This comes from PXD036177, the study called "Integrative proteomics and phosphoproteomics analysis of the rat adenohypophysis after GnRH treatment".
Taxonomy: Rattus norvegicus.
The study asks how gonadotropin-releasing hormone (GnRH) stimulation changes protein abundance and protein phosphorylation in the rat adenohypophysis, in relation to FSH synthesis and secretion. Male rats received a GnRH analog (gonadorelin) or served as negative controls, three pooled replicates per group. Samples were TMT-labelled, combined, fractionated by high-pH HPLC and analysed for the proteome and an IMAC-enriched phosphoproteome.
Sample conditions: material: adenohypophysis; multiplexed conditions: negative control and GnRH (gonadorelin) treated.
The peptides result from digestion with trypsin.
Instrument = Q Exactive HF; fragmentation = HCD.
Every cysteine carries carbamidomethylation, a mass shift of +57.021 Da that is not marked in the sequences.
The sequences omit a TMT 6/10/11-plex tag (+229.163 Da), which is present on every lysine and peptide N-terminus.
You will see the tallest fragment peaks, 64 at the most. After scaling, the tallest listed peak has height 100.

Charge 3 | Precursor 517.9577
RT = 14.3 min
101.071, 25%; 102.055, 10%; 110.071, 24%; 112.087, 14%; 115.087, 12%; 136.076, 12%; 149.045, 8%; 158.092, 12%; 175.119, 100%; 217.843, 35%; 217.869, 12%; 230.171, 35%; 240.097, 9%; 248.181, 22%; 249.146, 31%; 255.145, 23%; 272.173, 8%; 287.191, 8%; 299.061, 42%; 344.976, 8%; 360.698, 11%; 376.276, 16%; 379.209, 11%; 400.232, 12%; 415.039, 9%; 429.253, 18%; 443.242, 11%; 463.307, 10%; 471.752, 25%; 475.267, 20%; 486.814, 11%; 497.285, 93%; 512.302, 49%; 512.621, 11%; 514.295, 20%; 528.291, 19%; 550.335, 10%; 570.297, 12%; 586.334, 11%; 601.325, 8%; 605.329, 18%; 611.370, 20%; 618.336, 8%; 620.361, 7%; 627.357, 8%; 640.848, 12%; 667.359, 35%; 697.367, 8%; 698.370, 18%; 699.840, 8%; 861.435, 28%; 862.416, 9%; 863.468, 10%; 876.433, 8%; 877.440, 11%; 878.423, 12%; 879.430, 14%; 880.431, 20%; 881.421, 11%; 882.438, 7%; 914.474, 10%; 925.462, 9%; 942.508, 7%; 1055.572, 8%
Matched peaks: 175.119 y1, 272.173 y2, 400.232 y4, 497.285 y5, 249.146 y5 2+, 379.209 b4 2+, 443.242 b5 2+, 942.508 b6, 471.752 b6 2+, 1055.572 b7, 528.291 b7 2+, 605.329 b9 2+, 640.848 b10 2+, 158.092 y1-NH3, 255.145 y2-NH3, 925.462 b6-NH3, 101.071 Imm-Q, 102.055 Imm-E, 112.087 Imm-R-NH3, 230.171 cleaved tag
Proposed sequence: RQENQGLPGAPR
Assignment confidence: 99%
Modifications: only the fixed ones
Share of listed intensity explained: 42%
Cleavages seen: 8 of 11
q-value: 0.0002
Protein: Amyloid beta A4 precursor protein-binding family B member 1-interacting protein (Apbb1ip, A0ABK0L790)
Residues: 641-652